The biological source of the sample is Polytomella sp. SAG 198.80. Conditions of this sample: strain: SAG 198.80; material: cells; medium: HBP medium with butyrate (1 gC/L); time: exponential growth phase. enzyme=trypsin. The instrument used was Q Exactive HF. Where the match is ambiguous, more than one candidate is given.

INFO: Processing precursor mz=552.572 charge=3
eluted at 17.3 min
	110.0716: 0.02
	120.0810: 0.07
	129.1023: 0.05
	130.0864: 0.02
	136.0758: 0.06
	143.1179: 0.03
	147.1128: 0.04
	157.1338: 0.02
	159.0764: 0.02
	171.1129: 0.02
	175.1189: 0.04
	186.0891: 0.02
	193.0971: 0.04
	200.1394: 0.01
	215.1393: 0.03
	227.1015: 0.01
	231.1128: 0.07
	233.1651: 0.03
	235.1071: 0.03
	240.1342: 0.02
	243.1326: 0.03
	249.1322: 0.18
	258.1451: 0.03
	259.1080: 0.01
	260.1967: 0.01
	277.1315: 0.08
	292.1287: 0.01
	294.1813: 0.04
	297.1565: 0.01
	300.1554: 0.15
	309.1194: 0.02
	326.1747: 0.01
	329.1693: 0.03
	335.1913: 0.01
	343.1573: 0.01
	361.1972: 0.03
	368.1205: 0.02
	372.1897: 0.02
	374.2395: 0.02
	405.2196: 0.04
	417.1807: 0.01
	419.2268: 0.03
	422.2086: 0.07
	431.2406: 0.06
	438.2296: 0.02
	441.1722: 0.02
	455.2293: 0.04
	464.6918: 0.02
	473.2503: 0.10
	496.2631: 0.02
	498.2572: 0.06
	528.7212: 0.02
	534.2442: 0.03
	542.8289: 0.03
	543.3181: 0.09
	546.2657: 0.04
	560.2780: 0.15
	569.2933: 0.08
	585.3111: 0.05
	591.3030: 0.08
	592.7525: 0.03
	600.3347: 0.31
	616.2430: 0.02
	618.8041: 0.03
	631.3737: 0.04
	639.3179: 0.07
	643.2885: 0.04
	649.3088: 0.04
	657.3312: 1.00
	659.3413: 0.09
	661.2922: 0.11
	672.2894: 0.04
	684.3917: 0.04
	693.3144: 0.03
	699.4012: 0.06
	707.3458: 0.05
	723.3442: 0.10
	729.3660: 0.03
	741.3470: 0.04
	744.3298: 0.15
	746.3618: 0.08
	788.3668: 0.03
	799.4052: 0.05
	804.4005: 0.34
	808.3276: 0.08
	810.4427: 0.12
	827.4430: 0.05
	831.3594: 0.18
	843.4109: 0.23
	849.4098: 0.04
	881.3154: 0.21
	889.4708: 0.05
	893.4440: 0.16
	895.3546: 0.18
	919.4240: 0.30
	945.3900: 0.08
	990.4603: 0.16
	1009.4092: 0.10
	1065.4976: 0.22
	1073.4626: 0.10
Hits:
1) EFLEGANSM[+15.9949]DDHFK (confidence 99%)
PTMs: oxidation on M9
Monoisotopic mass: 1654.6933 Da
Intensity explained: 17%
Backbone bonds with an ion: 8 of 13
Peak identities: 110.0716 = immonium H; 120.0810 = immonium F; 129.1023 = y1-18; 130.0864 = y1-17; 147.1128 = y1; 259.1080 = b2-18; 294.1813 = y2; 372.1897 = b3-18; 431.2406 = y3; 546.2657 = y4; 643.2885 = y5-18; 661.2922 = y5; 744.3298 = y6-64; 808.3276 = y6; 831.3594 = b8-17; 895.3546 = y7; 1009.4092 = y8; 1073.4626 = y10-64